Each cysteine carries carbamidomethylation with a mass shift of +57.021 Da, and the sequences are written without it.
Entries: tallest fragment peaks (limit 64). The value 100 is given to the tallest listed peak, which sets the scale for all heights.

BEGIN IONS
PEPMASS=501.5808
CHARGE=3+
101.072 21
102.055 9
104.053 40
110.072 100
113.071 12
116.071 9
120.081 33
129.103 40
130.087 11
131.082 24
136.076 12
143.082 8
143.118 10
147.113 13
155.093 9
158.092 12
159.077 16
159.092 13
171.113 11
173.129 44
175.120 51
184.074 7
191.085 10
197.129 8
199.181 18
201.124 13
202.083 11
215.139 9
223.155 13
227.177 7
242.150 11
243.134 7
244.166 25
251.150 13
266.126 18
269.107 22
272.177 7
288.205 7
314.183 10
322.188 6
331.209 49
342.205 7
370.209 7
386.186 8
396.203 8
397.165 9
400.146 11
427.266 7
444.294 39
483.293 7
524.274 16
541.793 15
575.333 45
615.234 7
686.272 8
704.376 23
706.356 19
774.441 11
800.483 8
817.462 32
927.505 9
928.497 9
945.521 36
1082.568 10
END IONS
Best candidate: ASMMHQLEMLGVR
Posterior probability: 0.99
PTMs: none; Molecular formula: C62H107N19O18S3; Theoretical neutral mass: 1501.7204 Da; Error: +0.1 ppm; Bond coverage: 9 of 12; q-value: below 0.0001; Protein match: Mitochondrial division protein 1 (mdv1, Q7S8R5); Order not shown by the fragments: A1-S2, G11-V12
What each peak is:
| m/z | ion |
|---|---|
| 101.072 | imm(Q) |
| 102.055 | imm(E) |
| 104.053 | imm(M) |
| 110.072 | imm(H) |
| 131.082 | a2 |
| 143.118 | internal LG-CO |
| 158.092 | y1-NH3 |
| 159.077 | b2 |
| 171.113 | internal LG |
| 175.120 | y1 |
| 215.139 | internal LE-CO |
| 242.150 | internal QL |
| 243.134 | internal LE |
| 266.126 | internal HQ |
| 269.107 | internal MH |
| 314.183 | y3-NH3 |
| 331.209 | y3 |
| 397.165 | internal MHQ |
| 400.146 | internal MMH |
| 427.266 | y4-NH3 |
| 444.294 | y4 |
| 541.793 | y9^2 |
| 575.333 | y5 |
| 686.272 | b6 |
| 704.376 | y6 |
| 817.462 | y7 |
| 927.505 | y8-H2O |
| 928.497 | y8-NH3 |
| 945.521 | y8 |

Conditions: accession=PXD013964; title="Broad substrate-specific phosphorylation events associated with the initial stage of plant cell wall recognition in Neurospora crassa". The sample analysed here came from Neurospora crassa. Sample conditions: strain: FGSC 2489; genotype: wild type; medium: Vogel's salts, pre-grown on 2% sucrose; treatment: cellobiose; dose: 0.5%; time: 2 minute. The digest was prepared with trypsin. MS/MS acquired on Q Exactive.